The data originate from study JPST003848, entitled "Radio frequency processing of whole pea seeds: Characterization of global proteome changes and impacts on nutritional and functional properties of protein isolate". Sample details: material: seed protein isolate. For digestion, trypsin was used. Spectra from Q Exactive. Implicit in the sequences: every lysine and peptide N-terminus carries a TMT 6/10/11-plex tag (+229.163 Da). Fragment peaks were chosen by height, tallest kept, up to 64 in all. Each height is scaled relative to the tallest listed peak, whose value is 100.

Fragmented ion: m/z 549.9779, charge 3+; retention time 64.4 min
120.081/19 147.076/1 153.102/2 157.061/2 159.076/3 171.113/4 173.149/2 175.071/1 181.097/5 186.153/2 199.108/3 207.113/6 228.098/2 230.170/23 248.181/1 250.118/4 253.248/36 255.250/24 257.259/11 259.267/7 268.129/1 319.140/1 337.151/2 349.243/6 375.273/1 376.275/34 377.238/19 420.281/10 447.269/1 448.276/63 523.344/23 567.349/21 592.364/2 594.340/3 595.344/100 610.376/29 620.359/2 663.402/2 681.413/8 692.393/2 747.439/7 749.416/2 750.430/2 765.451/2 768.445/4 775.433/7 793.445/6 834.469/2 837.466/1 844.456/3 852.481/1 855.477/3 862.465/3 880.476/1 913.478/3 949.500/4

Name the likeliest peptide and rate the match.
FAFPTSSASFK
Confidence in the match: 0.99

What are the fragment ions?
376.275 is y1 +K; 523.344 is y2 +F; 610.376 is y3 +S; 681.413 is y4 +A; 768.445 is y5 +S; 855.477 is y6 +S; 377.238 is b1 +F; 448.276 is b2 +A; 595.344 is b3 +F; 692.393 is b4 +P; 793.445 is b5 +T; 880.476 is b6 +S; 592.364 is y3-H2O; 663.402 is y4-H2O; 750.430 is y5-H2O; 837.466 is y6-H2O; 775.433 is b5-H2O; 862.465 is b6-H2O; 949.500 is b7-H2O; 349.243 is a1; 420.281 is a2; 567.349 is a3; 765.451 is a5; 852.481 is a6; 147.076 is SS-CO internal; 157.061 is SS-H2O internal; 159.076 is SA internal; 171.113 is PT-CO internal; 175.071 is SS internal; 181.097 is PT-H2O internal; 199.108 is PT internal; 120.081 is immonium F; 230.170 is whole tag

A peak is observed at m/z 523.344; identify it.
m/z 523.344 represents y2, namely the last 2 residues (FK), charge 1+.